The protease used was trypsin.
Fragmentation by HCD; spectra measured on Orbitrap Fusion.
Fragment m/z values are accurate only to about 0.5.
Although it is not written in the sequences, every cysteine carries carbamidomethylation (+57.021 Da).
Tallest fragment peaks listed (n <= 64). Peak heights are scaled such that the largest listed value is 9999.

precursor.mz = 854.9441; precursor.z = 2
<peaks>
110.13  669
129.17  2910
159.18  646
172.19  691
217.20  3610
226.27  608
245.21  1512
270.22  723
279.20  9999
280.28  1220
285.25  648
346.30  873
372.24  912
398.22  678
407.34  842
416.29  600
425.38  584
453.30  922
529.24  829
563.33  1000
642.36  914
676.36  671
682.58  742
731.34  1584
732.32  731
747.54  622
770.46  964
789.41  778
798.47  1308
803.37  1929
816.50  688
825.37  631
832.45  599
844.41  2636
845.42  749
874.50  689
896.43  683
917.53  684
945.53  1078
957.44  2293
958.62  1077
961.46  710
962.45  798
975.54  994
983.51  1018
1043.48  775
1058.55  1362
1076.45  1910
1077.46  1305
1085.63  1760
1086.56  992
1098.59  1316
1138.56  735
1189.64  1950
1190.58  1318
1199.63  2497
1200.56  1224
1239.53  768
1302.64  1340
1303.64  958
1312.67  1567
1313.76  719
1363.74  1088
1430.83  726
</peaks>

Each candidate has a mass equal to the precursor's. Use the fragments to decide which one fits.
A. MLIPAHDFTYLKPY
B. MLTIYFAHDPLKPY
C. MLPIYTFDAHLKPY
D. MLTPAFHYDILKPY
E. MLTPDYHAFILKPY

Option D.

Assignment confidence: 99%
Peak annotations: 110.13 = imm. H, 217.20 = a2, 245.21 = b2, 279.20 = y2, 346.30 = b3, 407.34 = y3, 425.38 = b4-H2O, 682.58 = y11^2, 770.46 = a7, 789.41 = y13^2, 798.47 = b7, 961.46 = b8, 1058.55 = b9-H2O, 1076.45 = b9, 1077.46 = b9 iso1, 1189.64 = b10, 1190.58 = b10 iso1, 1302.64 = b11, 1303.64 = b11 iso1, 1363.74 = y11, 1430.83 = b12